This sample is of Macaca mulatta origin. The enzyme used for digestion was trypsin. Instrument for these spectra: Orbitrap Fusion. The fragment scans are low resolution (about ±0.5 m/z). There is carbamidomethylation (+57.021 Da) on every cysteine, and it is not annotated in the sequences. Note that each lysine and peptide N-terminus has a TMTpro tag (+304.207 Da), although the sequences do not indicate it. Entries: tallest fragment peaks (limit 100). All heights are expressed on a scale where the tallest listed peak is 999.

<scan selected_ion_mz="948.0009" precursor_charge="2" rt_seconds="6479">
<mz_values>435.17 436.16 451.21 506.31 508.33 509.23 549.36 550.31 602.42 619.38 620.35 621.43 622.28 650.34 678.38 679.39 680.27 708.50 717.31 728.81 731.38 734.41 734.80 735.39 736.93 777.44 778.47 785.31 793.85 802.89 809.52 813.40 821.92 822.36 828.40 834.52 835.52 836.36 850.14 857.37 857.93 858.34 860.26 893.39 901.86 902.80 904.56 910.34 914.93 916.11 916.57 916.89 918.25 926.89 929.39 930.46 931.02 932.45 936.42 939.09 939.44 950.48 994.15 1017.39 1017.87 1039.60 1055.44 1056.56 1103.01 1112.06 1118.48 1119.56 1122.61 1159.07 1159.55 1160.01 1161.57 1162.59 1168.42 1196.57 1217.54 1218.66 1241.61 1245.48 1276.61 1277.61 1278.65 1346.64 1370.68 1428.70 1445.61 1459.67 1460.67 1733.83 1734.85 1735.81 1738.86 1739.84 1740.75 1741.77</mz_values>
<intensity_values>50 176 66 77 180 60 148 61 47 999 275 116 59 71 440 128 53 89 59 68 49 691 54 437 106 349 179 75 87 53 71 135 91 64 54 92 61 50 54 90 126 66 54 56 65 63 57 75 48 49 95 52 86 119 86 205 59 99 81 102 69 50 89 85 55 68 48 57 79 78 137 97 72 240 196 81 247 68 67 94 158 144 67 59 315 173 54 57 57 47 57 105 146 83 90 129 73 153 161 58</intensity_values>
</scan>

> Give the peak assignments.
435.17 -> y3 +FLR, 506.31 -> y4 +A, 619.38 -> y5 +L, 734.41 -> y6 +D, 1118.48 -> y10, 1217.54 -> y11 +V, 1346.64 -> y12 +E, 1459.67 -> y13 +L, 436.16 -> b1 +M, 549.36 -> b2 +L, 678.38 -> b3 +E, 777.44 -> b4 +V, 834.52 -> b5 +G, 1161.57 -> b8 +DPD, 1276.61 -> b9 +D, 1460.67 -> b11 +LA, 602.42 -> y5-NH3, 717.31 -> y6-NH3, 929.39 -> y8-NH3, 932.45 -> b6-NH3, 650.34 -> a3, 939.09 -> precursor-H2O++, 550.31 -> b2 13C, 620.35 -> y5 13C, 679.39 -> b3 13C, 778.47 -> b4 13C, 835.52 -> b5 13C, 1119.56 -> y10 13C, 1162.59 -> b8 13C, 1218.66 -> y11 13C, 1277.61 -> b9 13C

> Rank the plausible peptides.
MLEVGDPDDLAFLR 0.99